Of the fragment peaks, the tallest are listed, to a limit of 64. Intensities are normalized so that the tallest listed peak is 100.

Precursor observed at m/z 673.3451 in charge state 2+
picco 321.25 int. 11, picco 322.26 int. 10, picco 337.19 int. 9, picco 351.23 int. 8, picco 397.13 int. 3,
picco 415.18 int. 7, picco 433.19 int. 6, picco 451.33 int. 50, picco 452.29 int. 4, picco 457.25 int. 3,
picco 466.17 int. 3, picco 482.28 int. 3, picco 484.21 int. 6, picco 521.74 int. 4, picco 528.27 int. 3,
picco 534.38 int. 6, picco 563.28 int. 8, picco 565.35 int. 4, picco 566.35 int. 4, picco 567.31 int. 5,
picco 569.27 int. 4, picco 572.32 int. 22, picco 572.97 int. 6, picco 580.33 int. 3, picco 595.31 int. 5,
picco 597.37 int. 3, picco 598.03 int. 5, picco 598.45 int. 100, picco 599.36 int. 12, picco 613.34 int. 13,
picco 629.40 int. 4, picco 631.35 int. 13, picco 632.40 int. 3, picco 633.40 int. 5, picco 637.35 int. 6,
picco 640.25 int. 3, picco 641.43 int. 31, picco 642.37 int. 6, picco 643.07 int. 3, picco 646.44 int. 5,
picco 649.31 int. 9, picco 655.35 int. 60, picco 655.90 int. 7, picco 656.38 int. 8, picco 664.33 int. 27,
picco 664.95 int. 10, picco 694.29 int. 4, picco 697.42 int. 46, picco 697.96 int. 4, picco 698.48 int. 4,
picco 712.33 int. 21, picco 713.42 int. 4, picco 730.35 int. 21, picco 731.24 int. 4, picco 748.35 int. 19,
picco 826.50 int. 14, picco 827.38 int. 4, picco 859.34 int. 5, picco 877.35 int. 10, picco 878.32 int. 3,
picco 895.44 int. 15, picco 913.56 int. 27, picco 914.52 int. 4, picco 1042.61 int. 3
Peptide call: TTTESEVM(ox)K(tmtpro) [high]
PTMs: oxidation on M8 and a TMTpro tag on K9 | Calculated mass: 1344.6767 Da | Precursor error: -0.8 ppm | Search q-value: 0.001 | From protein: C-1-tetrahydrofolate synthase, cytoplasmic (MTHFD1, P11586) | Residues: 75-83 | Observed mass: 1344.676 Da | Residues whose order the peaks leave open: none
Annotation: 415.18 [b4-H2O], 433.19 [b4], 451.33 [y1], 452.29 [y1 isotope], 457.25 [y5++], 572.32 [y7++], 598.45 [y2], 599.36 [y2 isotope], 631.35 [b6-H2O], 632.40 [b6-H2O isotope], 649.31 [b6], 664.33 [precursor-H2O++], 697.42 [y3], 730.35 [b7-H2O], 731.24 [b7-H2O isotope], 748.35 [b7], 826.50 [y4], 827.38 [y4 isotope], 877.35 [b8-H2O], 878.32 [b8-H2O isotope], 895.44 [b8], 913.56 [y5], 914.52 [y5 isotope], 1042.61 [y6]

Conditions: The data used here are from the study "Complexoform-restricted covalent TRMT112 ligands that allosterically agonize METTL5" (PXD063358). Sampled organism(s): Homo sapiens. Experimental condition: strain: Ramos; material: cells; extract: streptavidin enrichment of probe-labelled proteins (protein-directed ABPP); method: TMT multiplex, MS3, Orbitrap; multiplexed conditions: DMSO or competitors FWG-1A, FWG-1B, FWG-2A, FWG-2B (50 µM, 3 h) followed by alkyne probes FWG-3A, FWG-3B, FWG-4A, FWG-4B (10 µM, 1 h); fraction: 02. Peptides were produced with trypsin as the protease. The data were collected using CID fragmentation. MS2 resolution: low (0.5 m/z tolerance).